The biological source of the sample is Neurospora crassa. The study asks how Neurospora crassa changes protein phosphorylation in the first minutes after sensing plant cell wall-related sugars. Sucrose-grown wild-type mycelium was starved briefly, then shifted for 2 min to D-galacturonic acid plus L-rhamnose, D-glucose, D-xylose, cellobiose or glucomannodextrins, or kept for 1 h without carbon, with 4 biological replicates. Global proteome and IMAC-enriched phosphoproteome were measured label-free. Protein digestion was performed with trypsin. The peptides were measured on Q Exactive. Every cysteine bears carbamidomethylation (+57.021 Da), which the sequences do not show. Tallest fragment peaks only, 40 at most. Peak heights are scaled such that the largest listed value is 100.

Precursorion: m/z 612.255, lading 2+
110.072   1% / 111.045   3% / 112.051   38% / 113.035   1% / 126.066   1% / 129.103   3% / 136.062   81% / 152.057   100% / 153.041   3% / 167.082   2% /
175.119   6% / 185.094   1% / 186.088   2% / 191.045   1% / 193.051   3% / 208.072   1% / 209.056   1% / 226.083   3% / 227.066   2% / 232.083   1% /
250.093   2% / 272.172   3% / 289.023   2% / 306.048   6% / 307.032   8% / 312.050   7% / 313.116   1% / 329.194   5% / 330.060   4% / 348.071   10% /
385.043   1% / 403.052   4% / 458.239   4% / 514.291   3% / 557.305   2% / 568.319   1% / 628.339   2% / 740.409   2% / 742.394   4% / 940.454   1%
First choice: ANS[Phospho]ENAVEGPR [0.90]
PTMs: phosphorylation on S3
Theoretical neutral mass: 1222.4979 Da
Bond coverage: 8 of 10
From protein: Copper resistance protein Crd2 (NCU05512, Q7S6S7)
Protein positions: 41-51
Protein's organism: Neurospora crassa
Order taken from the database: A1-N2, S3-E4
Assignments: 175.119: y1+; 329.194: y3+; 742.394: y7+; 458.239: y4+; 272.172: y2+; 557.305: y5+; 628.339: y6+; 186.088: b2+; 940.454: y9-H3PO4+